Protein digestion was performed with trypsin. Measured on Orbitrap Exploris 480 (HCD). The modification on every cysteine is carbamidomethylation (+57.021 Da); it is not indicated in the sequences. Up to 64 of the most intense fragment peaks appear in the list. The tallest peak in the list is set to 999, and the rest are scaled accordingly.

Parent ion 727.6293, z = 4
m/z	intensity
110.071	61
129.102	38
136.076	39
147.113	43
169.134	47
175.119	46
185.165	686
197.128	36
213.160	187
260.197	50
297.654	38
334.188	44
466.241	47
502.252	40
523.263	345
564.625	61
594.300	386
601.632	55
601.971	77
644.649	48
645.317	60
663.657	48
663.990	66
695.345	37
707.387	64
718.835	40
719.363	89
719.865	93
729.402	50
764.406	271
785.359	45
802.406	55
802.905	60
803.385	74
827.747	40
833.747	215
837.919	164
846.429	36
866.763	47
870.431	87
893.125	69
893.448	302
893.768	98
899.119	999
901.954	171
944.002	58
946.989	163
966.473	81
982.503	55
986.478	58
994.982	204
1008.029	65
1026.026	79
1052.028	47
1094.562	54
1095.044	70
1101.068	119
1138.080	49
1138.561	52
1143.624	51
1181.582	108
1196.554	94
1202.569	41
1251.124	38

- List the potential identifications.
  VIPVHSSHSAPIRPSYSAQEGLAGYQR (0.99)

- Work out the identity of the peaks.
  y1 175.119
y3 466.241
y4 523.263
y5 594.300
y5 2+ 297.654
y6 707.387
y7 764.406
y8 893.448
y17 2+ 946.989
y18 2+ 982.503
y19 2+ 1026.026
y20 2+ 1094.562
y21 2+ 1138.080
y22 2+ 1181.582
y23 3+ 833.747
y24 3+ 866.763
y25 3+ 899.119
b2 213.160
b18 2+ 944.002
b19 2+ 1008.029
b21 2+ 1101.068
y9-H2O 2+ 502.252
a2 185.165
PV-CO internal 169.134
PV internal 197.128
PVH internal 334.188
imm(H) 110.071
imm(Y) 136.076

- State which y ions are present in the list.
  y1, y3, y4, y5, y6, y7, y8, y17, y18, y19, y20, y21, y22, y23, y24 and y25.